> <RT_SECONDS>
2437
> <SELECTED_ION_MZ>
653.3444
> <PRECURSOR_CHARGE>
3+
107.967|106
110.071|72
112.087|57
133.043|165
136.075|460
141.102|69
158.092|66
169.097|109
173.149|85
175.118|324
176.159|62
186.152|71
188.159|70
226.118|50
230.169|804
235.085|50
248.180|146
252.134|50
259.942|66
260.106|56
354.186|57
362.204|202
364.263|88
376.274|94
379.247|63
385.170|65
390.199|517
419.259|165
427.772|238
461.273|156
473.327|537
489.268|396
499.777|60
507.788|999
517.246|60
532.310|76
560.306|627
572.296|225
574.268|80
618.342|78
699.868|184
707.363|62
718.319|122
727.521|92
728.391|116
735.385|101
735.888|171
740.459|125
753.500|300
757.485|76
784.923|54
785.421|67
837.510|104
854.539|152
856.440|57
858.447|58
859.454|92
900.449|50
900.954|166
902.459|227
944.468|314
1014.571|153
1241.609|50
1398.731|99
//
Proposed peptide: [TMT6plex]-C[Carbamidomethyl]VAPATDC[Carbamidomethyl]PPQK[TMT6plex]R, very strong, 99%
Elemental formula: C77[13C]8H142N22[15N]2O24S2
Cleavages seen: 8 of 12
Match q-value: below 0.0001
Source protein: Targeting protein for Xklp2 (Tpx2, A2APB8)
Protein positions: 148-160
Order taken from the database: P4-A5, T6-D7, P10-K12
Peaks accounted for: 112.087 [imm R-NH3]; 133.043 [imm C(cam)]; 141.102 [int. AP-CO]; 158.092 [y1-NH3]; 169.097 [int. AP]; 175.118 [y1]; 226.118 [int. PQ]; 230.169 [intact tag]; 362.204 [a1]; 379.247 [y4++]; 385.170 [int. PATD]; 390.199 [b1]; 419.259 [y5-NH3++]; 427.772 [y5++]; 461.273 [a2]; 489.268 [b2]; 507.788 [y6++]; 532.310 [a3]; 560.306 [b3]; 699.868 [y10++]; 728.391 [b5]; 735.385 [y11++]; 735.888 [y11++ 13C]; 740.459 [y4-NH3]; 757.485 [y4]; 784.923 [y12++]; 785.421 [y12++ 13C]; 837.510 [y5-NH3]; 854.539 [y5]; 944.468 [b7]; 1014.571 [y6]; 1398.731 [y10]

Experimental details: Biological source: Mus musculus. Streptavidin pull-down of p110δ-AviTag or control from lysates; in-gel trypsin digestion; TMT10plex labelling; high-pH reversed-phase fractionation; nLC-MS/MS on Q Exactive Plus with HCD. Recorded for this sample: material: CD4+ T cell blasts; extract: streptavidin affinity purification; mixed: p110δ-AviTag vs control pull-down, unstimulated vs TCR-stimulated. The digesting enzyme was trypsin. Instrument and fragmentation method: Q Exactive Plus, HCD.